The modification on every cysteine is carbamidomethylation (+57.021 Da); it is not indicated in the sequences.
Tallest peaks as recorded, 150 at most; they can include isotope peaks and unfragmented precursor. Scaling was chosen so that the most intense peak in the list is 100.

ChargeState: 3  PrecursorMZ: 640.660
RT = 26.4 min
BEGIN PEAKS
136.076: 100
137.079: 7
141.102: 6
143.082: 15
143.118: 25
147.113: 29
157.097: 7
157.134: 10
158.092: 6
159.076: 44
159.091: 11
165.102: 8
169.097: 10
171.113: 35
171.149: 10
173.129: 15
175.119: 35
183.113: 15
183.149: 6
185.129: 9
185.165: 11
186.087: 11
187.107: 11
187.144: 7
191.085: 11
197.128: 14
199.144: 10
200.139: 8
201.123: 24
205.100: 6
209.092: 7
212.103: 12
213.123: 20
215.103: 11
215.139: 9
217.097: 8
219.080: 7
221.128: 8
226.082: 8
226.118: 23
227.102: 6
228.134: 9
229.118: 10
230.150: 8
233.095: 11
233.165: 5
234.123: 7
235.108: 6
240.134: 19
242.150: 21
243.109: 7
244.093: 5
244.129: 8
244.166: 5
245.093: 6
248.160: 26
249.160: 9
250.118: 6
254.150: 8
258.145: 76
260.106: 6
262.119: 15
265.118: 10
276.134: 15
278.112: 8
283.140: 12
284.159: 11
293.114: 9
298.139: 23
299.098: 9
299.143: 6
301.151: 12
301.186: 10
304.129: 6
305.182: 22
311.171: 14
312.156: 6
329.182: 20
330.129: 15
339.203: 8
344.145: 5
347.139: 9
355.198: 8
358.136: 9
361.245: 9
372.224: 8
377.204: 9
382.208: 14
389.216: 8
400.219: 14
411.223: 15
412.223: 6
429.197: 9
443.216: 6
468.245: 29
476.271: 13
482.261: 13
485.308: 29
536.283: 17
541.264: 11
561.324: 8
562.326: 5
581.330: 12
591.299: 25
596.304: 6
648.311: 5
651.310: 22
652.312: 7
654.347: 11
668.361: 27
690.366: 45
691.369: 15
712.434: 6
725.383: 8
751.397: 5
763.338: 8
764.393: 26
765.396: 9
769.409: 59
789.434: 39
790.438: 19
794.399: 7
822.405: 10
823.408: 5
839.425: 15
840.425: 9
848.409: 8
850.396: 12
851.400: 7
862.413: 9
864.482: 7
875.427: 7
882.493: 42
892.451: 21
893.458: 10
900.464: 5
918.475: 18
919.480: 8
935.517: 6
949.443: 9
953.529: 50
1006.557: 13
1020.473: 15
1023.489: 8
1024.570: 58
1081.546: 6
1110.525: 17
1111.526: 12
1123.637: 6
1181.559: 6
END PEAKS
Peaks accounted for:
| m/z | ion |
|---|---|
| 136.076 | imm. Y |
| 137.079 | imm. Y iso1 |
| 147.113 | y1 |
| 226.118 | b2-18 |
| 227.102 | b2-17 |
| 230.150 | y2-18 |
| 244.129 | b2 |
| 248.160 | y2 |
| 298.139 | internal PAE |
| 299.143 | internal PAE iso1 |
| 330.129 | internal VDD |
| 344.145 | internal DDI |
| 361.245 | y3 |
| 411.223 | internal PAEL |
| 412.223 | internal PAEL iso1 |
| 429.197 | internal VVDD |
| 443.216 | internal EVVD |
| 476.271 | y4 |
| 482.261 | internal PAELA |
| 541.264 | b5 |
| 591.299 | y5 |
| 596.304 | internal PAELAN |
| 654.347 | b6 |
| 690.366 | y6 |
| 691.369 | y6 iso1 |
| 725.383 | b7 |
| 789.434 | y7 |
| 790.438 | y7 iso1 |
| 822.405 | b8-17 |
| 823.408 | b8-17 iso1 |
| 839.425 | b8 |
| 840.425 | b8 iso1 |
| 900.464 | y8-18 |
| 918.475 | y8 |
| 919.480 | y8 iso1 |
| 1081.546 | y9 |
Candidate peptides:
#1 DKPAELANYEVVDDITK: 99%
Modifications: none
Bonds covered: 13 of 16

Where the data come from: Digestion protease: trypsin. Fragmentation was carried out by HCD, with Q Exactive as the instrument.